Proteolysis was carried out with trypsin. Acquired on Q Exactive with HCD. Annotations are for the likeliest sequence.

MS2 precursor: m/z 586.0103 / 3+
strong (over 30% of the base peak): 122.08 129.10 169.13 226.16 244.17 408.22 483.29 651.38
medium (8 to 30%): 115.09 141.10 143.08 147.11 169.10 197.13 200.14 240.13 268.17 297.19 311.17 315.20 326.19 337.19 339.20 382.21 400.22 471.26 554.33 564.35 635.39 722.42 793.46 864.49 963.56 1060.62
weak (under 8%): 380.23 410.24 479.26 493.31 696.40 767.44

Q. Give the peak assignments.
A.
ion	m/z
a2	115.09
y1-H2O	129.10
int(AP-CO)	141.10
b2	143.08
y1	147.11
int(AP)	169.10
int(PV-CO)	169.13
int(PV)	197.13
int(AK)	200.14
y2-H2O	226.16
int(AAP)	240.13
y2	244.17
int(PVA)	268.17
y3-H2O	297.19
int(AAAP)	311.17
y3	315.20
y7++	326.19
int(APAP)	337.19
int(PVAA)	339.20
b4-H2O	382.21
b4	400.22
int(PAPAA)	408.22
int(PVAAA)	410.24
b5	471.26
y5	483.29
int(PKPVA)	493.31
y6	554.33
int(PKPVAA)	564.35
y7	651.38
b7	696.40
y8	722.42
b8	793.46
y10	864.49
b10	963.56
y12	1060.62

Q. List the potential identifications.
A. AAKEAPKPVAAAPAPAAPK, probability 0.99